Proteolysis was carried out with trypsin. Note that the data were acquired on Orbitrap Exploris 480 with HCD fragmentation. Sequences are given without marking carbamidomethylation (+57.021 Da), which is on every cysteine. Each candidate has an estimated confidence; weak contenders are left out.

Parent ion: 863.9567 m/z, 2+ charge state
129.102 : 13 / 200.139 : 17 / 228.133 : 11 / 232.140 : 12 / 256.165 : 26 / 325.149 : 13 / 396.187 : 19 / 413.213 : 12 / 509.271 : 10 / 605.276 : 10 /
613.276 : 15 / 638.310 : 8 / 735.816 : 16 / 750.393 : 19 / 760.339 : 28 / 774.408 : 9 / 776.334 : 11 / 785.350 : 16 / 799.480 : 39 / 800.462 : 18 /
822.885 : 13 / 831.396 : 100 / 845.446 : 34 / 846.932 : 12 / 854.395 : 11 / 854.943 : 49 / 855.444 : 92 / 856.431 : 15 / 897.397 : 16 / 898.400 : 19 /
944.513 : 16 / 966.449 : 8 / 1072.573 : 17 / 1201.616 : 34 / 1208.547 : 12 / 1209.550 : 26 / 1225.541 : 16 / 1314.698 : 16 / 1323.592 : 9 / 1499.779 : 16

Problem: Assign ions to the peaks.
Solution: y(1)-H2O at 129.102 | a(2) at 200.139 | b(2) at 228.133 | b(3)-NH3 at 325.149 | b(4)-NH3 at 396.187 | b(4) at 413.213 | b(5)-NH3 at 509.271 | b(6)-NH3 at 638.310 | y(13)^2 at 750.393 | y(6) at 774.408 | y(7) at 845.446 | p-H2O^2 at 854.943 | p-NH3^2 at 855.444 | y(8) at 944.513 | y(9) at 1072.573 | y(10) at 1201.616 | y(11) at 1314.698 | y(13) at 1499.779

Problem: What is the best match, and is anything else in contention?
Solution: QVNALEQVAQEQNKK
Estimated confidence: 99%
Likely interfering peptide: GVVM[Oxidation]NPVDHPMGGGEGR/2 at m/z 862.89, with y(2) at 232.140 | b(3) at 256.165 | y(8) at 760.339 | y(9) at 897.397 | y(12) at 1208.547